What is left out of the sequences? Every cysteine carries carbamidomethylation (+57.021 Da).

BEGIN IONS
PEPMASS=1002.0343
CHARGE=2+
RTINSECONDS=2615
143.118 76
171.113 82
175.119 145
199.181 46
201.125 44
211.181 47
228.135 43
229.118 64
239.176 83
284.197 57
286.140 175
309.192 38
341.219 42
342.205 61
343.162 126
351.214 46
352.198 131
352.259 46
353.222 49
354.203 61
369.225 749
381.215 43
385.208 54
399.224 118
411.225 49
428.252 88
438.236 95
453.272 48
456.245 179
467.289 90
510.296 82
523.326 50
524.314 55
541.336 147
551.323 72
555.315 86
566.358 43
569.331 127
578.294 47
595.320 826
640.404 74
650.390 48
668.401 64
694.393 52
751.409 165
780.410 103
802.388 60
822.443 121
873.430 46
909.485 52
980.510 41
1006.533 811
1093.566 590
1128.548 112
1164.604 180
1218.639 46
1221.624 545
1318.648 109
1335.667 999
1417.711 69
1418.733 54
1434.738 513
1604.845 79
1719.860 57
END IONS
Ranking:
1) GLLDGLVNGASPSAGVPEPPR | very strong
Calculated mass: 2002.0484 Da; Precursor error: +2.8 ppm; Explained intensity: 86%; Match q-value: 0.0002; Stretches of unproven order: G1-L2, P17-E18
Annotation:
- y1, 175.12
- y3, 369.23
- y5, 595.32
- y6, 694.39
- y7, 751.41
- y8, 822.44
- y9, 909.49
- y10, 1006.53
- y11, 1093.57
- y12, 1164.60
- y13, 1221.62
- y14, 1335.67
- y15, 1434.74
- y17, 1604.85
- y18, 1719.86
- b2, 171.11
- b3, 284.20
- b4, 399.22
- b5, 456.25
- b6, 569.33
- b7, 668.40
- y3-H2O, 351.21
- y3-NH3, 352.20
- y5-NH3, 578.29
- y14-NH3, 1318.65
- y15-NH3, 1417.71
- b4-H2O, 381.22
- b5-H2O, 438.24
- b6-H2O, 551.32
- b7-H2O, 650.39
- b11-NH3, 980.51
- a2, 143.12
- a5, 428.25
- a6, 541.34
- a7, 640.40
- LD-CO internal, 201.13
- AGV internal, 228.14
- LD internal, 229.12
- LDG internal, 286.14
- LLD internal, 342.21
- ASPS internal, 343.16
- DGLV internal, 385.21

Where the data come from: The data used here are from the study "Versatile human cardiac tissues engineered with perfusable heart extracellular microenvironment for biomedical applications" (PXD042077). Derived from Sus scrofa domesticus. Proteins were digested with trypsin. Mass spectrometer Q Exactive HF, fragmentation HCD.